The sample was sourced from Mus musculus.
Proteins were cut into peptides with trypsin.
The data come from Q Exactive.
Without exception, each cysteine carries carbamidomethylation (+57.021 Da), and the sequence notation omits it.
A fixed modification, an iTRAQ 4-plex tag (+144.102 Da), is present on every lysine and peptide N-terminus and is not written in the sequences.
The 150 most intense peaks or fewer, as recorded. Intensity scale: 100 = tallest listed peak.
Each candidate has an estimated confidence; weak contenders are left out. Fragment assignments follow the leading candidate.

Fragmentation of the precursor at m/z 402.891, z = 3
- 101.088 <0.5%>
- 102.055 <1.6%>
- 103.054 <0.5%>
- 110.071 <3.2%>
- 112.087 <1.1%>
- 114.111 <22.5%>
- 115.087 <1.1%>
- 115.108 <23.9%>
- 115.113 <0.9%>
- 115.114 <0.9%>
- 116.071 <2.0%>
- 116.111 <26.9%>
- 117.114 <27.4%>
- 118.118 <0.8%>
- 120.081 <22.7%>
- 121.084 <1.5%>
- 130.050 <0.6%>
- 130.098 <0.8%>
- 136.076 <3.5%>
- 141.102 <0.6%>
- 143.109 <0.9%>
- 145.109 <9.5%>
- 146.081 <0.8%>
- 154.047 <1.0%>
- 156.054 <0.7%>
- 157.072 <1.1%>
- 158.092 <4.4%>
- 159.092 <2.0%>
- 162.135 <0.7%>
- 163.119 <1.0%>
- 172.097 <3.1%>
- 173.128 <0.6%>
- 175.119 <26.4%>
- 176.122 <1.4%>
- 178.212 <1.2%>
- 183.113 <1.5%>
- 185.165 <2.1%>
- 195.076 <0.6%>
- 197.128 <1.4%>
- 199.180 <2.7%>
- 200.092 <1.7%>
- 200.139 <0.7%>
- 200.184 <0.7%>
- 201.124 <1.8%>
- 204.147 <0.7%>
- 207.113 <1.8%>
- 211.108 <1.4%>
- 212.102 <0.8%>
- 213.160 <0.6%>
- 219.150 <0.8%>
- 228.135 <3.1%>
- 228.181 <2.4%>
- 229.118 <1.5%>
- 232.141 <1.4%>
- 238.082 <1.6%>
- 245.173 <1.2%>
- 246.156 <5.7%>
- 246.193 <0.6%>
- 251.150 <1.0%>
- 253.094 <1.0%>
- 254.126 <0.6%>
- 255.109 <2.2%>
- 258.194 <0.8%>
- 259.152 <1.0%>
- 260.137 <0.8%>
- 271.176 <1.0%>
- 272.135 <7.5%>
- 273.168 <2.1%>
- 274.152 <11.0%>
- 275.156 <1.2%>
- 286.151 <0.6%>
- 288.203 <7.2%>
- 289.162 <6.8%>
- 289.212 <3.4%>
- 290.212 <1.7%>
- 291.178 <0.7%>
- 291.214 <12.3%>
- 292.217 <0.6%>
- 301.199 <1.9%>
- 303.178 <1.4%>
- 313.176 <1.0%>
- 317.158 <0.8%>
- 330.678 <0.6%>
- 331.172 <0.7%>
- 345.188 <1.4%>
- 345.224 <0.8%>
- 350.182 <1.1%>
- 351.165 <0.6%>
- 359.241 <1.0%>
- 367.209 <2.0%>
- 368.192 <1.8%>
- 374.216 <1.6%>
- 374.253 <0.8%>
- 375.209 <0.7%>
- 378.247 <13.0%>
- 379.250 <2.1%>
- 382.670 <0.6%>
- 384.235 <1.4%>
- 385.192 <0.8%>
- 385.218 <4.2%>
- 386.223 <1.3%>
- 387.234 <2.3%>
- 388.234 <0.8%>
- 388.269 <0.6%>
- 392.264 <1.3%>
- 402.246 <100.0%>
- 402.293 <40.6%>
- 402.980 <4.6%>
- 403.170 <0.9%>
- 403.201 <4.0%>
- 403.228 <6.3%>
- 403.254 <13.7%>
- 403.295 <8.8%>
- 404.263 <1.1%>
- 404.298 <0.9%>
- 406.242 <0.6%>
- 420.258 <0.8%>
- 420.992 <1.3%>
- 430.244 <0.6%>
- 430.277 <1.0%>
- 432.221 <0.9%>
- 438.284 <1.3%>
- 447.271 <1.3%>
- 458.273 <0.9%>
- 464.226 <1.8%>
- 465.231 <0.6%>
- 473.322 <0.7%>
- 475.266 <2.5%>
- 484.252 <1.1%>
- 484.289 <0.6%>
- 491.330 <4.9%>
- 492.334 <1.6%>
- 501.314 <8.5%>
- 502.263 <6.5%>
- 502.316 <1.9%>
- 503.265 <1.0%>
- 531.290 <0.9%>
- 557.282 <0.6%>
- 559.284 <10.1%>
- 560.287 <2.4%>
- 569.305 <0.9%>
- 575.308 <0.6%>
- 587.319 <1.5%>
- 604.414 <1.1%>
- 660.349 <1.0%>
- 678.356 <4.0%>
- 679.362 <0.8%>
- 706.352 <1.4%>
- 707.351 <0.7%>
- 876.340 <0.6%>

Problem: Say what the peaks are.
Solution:
  102.055 Imm-E
  112.087 Imm-R-NH3
  114.111 tag reporter
  115.108 tag reporter
  115.113 tag reporter
  115.114 tag reporter
  116.111 tag reporter
  117.114 tag reporter
  118.118 tag reporter+i
  120.081 Imm-F
  121.084 Imm-F+i
  145.109 tag ion
  158.092 y1-NH3
  175.119 y1
  176.122 y1+i
  185.165 int VL-CO
  200.139 int LN-CO
  201.124 int ID-CO
  213.160 int VL
  228.135 int LN
  229.118 int ID
  246.156 a1
  272.135 y2-NH3
  274.152 b1
  275.156 b1+i
  289.162 y2
  359.241 a2
  384.235 y3-H2O
  385.218 y3-NH3
  386.223 y3-NH3+i
  387.234 b2
  388.234 b2+i
  484.252 b3-H2O
  484.289 y4-NH3
  501.314 y4
  502.263 b3
  502.316 y4+i
  503.265 b3+i
  531.290 a4
  559.284 b4
  560.287 b4+i
  678.356 a5
  679.362 a5+i
  706.352 b5
  707.351 b5+i

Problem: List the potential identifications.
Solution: EIDGFVLNR, almost certain, 99%

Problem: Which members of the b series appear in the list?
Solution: b1, b2, b3, b4 and b5.

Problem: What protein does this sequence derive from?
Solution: Lambda-crystallin homolog (Cryl1, Q99KP3), residues 189 to 197.

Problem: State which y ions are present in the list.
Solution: y1, y2 and y4.